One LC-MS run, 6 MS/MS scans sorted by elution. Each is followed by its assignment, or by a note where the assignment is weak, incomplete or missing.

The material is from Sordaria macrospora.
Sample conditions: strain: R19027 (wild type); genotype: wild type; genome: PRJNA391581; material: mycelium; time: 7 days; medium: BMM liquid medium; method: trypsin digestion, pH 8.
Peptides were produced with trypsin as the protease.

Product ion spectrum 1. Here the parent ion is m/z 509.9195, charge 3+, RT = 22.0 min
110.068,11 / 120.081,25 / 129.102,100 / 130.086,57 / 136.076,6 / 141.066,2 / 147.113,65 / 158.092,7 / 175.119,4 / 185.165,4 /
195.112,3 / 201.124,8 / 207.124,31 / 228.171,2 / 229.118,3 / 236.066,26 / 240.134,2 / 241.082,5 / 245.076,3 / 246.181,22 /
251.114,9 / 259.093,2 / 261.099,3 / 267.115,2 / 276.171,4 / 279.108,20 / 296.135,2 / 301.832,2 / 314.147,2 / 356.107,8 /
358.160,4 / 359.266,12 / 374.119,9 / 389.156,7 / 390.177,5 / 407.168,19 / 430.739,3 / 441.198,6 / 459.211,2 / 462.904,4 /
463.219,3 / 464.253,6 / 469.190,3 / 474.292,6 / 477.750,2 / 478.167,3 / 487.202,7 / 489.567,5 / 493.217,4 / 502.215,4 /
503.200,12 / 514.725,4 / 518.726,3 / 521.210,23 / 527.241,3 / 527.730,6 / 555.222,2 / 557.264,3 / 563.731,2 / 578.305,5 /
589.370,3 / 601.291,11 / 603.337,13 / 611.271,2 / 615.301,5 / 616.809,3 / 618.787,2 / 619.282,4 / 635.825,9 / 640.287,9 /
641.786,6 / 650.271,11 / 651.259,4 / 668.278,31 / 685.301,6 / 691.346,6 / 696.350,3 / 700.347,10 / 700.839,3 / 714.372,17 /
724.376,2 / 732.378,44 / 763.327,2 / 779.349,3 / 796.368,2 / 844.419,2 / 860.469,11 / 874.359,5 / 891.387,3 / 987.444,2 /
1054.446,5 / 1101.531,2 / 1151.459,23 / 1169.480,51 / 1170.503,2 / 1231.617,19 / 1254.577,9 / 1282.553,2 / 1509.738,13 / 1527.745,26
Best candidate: (+26)-DHQNFKEEDIVK
Est. probability: 0.90
Runners-up: none in contention
Modifications: an acetaldehyde adduct on the N-terminus
Calculated monoisotopic mass: 1526.7365 Da
Error: +0.1 ppm
Matched peaks: 110.068 imm(H), 120.081 imm(F), 129.102 y1-H2O, 130.086 y1-NH3, 147.113 y1, 201.124 internal DI-CO, 228.171 y2-H2O, 229.118 internal DI, 241.082 internal EE-H2O, 245.076 internal ED, 246.181 y2, 251.114 a2, 259.093 internal EE, 261.099 b2-H2O, 276.171 internal FK, 279.108 b2, 356.107 internal EED-H2O, 358.160 internal EDI, 359.266 y3, 374.119 internal EED, 389.156 b3-H2O, 390.177 b6-NH3^2, 407.168 b3, 430.739 y7^2, 462.904 y11^3, 474.292 y4, 487.202 internal EEDI, 493.217 a4, 502.215 internal KEED, 503.200 b4-H2O, 518.726 b8-H2O^2, 521.210 b4, 527.730 b8^2, 603.337 y5, 616.809 y10-NH3^2, 640.287 a5, 641.786 b10^2, 650.271 b5-H2O, 651.259 b5-NH3, 668.278 b5, 714.372 y6-H2O, 732.378 y6, 779.349 b6-NH3, 796.368 b6, 860.469 y7, 1054.446 b8, 1169.480 b9, 1231.617 y10-H2O, 1254.577 a10, 1282.553 b10, 1527.745 precursor

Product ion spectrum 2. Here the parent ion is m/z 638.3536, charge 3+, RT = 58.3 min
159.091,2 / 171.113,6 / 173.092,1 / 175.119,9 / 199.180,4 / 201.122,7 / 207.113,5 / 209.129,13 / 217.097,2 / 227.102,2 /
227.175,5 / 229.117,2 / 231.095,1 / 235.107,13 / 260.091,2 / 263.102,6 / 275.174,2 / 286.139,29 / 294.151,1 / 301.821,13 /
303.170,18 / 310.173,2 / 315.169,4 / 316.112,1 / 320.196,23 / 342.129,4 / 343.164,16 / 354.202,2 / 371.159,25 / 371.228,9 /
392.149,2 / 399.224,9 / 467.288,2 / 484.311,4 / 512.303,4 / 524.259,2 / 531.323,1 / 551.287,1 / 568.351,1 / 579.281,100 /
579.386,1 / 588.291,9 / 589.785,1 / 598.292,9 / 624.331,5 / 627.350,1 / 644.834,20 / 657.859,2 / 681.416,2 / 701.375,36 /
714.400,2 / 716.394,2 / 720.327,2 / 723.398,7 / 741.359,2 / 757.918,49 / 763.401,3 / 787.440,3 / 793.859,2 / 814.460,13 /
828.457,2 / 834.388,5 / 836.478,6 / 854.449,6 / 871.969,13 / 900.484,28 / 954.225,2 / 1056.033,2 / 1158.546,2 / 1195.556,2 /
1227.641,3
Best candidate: LGDILILQGRPC(cys)QVIR
Est. probability: 0.85
Runners-up: none in contention
Modifications: cysteinylation on C12
Chemical formula: C82H145N25O23S2
Calculated monoisotopic mass: 1912.0387 Da
Error: +0.2 ppm
Matched peaks: 171.113 b2, 175.119 y1, 286.139 b3, 371.228 a4, 399.224 b4, 484.311 a5, 512.303 b5, 524.259 y8^2, 531.323 b10-H2O^2, 588.291 y9^2, 644.834 y10^2, 701.375 y11^2, 757.918 y12^2, 814.460 y13^2, 834.388 y6, 871.969 y14^2, 900.484 y15^2, 1158.546 y9-NH3

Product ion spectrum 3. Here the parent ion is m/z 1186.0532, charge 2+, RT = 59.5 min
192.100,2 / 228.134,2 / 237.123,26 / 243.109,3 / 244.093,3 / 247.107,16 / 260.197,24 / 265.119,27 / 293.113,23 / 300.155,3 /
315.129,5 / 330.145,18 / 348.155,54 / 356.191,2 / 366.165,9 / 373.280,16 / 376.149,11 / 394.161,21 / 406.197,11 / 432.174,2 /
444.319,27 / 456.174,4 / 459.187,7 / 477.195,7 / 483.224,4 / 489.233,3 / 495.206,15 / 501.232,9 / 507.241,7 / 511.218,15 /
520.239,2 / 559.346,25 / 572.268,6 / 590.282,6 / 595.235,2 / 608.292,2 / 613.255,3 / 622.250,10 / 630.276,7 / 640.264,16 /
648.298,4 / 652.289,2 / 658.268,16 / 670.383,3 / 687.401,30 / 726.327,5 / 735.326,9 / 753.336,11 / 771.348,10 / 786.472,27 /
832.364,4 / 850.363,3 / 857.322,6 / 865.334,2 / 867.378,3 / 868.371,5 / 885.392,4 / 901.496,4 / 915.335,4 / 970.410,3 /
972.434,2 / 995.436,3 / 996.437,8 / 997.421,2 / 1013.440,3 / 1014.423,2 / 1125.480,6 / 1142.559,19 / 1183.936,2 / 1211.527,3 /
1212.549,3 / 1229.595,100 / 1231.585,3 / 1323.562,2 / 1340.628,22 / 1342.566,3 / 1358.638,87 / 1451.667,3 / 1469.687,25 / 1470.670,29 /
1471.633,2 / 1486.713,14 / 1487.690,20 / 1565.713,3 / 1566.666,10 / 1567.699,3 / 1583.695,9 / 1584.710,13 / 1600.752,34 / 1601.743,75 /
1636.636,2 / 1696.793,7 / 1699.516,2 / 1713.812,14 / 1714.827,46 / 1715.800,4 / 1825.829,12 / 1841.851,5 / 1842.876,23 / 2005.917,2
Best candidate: YTTYELNQESD(-h2o)GSDVQDALLK
Est. probability: 0.70
Runners-up: YTTYELNQESDGS(-h2o)DVQDALLK (prob. 0.15)
The site of the modification is ambiguous.
Matched peaks for the first candidate: 228.134 internal LN, 237.123 a2, 243.109 internal NQ, 244.093 internal QD, 247.107 b2-H2O, 260.197 y2, 265.119 b2, 293.113 internal YE, 300.155 internal DAL, 315.129 internal QDA, 348.155 b3-H2O, 356.191 internal LNQ, 366.165 b3, 373.280 y3, 376.149 internal TYE-H2O, 394.161 internal TYE, 406.197 internal YEL, 444.319 y4, 495.206 internal TTYE, 507.241 internal TYEL, 511.218 b4-H2O, 520.239 internal YELN, 559.346 y5, 630.276 a5, 640.264 b5-H2O, 658.268 b5, 670.383 y6-NH3, 687.401 y6, 753.336 b6-H2O, 771.348 b6, 786.472 y7, 867.378 b7-H2O, 868.371 b7-NH3, 885.392 b7, 901.496 y8, 995.436 b8-H2O, 996.437 b8-NH3, 1013.440 b8, 1125.480 b9-NH3, 1142.559 y11, 1211.527 b10-H2O, 1229.595 y12, 1340.628 y13-H2O, 1358.638 y13, 1469.687 y14-NH3, 1486.713 y14, 1583.695 y15-NH3, 1584.710 y15-NH3 isotope, 1600.752 y15, 1696.793 y16-NH3, 1713.812 y16, 1825.829 y17-NH3, 1842.876 y17, 2005.917 y18

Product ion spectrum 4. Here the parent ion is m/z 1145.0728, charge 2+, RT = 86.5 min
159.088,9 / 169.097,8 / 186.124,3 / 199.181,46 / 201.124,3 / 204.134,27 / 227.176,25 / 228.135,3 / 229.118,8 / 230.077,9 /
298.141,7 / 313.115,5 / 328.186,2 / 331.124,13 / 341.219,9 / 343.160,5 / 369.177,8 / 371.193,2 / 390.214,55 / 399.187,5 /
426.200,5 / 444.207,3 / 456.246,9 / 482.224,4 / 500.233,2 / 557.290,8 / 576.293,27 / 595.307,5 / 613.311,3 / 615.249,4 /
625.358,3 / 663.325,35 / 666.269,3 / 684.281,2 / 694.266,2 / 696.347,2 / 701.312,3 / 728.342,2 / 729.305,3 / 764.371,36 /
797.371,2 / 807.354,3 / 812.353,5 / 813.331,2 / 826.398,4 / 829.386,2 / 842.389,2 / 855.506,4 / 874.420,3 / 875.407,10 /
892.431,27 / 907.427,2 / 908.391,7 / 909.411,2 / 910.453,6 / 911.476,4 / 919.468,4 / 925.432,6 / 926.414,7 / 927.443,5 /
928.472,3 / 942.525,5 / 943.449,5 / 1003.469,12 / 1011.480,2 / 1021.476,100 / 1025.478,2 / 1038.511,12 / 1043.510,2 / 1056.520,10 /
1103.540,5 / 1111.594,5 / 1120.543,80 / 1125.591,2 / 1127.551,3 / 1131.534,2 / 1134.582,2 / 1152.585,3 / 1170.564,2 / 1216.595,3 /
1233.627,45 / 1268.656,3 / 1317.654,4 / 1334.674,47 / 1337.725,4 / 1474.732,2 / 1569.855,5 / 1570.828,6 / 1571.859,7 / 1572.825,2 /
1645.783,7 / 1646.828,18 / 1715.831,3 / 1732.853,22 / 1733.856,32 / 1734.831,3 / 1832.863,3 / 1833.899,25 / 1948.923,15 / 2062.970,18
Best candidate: LINDTSD(-h2o)TLTLVEQTSWWGK
Est. probability: 0.60
Runners-up: LINDTSDT(-h2o)LTLVEQTSWWGK (prob. 0.15); LINDTS(-h2o)DTLTLVEQTSWWGK (prob. 0.15)
The site of the modification is ambiguous.
Matched peaks for the first candidate: 186.124 y2-H2O, 199.181 a2, 201.124 internal VE-CO, 204.134 y2, 227.176 b2, 228.135 internal IN, 229.118 internal VE, 230.077 internal ND, 313.115 internal NDT-H2O, 331.124 internal NDT, 341.219 b3, 343.160 internal IND, 390.214 y3, 399.187 internal SD(-h2o)TL, 444.207 internal INDT, 456.246 b4, 557.290 b5, 576.293 y4, 663.325 y5, 764.371 y6, 842.389 b8, 874.420 y7-H2O, 875.407 y7-NH3, 892.431 y7, 1003.469 y8-H2O, 1021.476 y8, 1038.511 b10-H2O, 1056.520 b10, 1120.543 y9, 1152.585 b11-NH3, 1216.595 y10-NH3, 1233.627 y10, 1317.654 y11-NH3, 1334.674 y11, 1715.831 y15-NH3, 1732.853 y15, 1733.856 y15 isotope, 1833.899 y16, 1948.923 y17, 2062.970 y18

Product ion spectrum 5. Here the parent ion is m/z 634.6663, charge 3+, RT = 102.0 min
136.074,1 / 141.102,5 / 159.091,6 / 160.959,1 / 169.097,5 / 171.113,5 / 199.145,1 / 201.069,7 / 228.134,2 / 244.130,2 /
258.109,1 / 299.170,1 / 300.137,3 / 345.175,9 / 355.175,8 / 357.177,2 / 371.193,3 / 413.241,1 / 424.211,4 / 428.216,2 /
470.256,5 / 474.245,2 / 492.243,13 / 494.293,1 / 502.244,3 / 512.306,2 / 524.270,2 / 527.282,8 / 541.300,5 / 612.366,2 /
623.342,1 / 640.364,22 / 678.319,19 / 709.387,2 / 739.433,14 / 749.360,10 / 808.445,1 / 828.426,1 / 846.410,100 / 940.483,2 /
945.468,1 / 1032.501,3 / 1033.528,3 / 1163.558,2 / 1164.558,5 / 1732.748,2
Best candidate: VAVQELVMSVPAWFTD(-h2o)K
Est. probability: 0.85
Runners-up: VAVQELVMSVPAWFT(-h2o)DK (prob. 0.05)
The site of the modification is ambiguous.
Modifications: dehydration on D16
Chemical formula: C89H136N20O24S
Calculated monoisotopic mass: 1900.9757 Da
Error: +0.7 ppm
Matched peaks for the first candidate: 141.102 internal PA-CO, 159.091 imm(W), 169.097 internal PA, 171.113 b2, 228.134 internal VQ, 244.130 y2, 258.109 internal QE, 299.170 internal AVQ, 345.175 y3, 355.175 internal PAW, 357.177 internal VQE, 371.193 internal QEL, 428.216 internal AVQE, 470.256 internal VQEL, 492.243 y4, 502.244 internal PAWF, 527.282 b5, 612.366 a6, 623.342 b6-NH3, 640.364 b6, 678.319 y5, 739.433 b7, 749.360 y6, 846.410 y7, 940.483 b9-NH3, 1032.501 y9, 1163.558 y10

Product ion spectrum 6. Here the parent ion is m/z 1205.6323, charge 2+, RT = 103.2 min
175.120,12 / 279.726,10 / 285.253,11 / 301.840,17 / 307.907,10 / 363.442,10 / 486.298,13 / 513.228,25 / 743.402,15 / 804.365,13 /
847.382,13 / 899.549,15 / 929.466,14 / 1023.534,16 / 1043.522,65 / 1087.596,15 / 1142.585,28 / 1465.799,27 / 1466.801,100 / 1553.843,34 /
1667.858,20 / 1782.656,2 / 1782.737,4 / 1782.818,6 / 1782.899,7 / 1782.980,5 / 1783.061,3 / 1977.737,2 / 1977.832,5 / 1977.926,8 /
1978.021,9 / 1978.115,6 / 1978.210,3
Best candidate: unidentified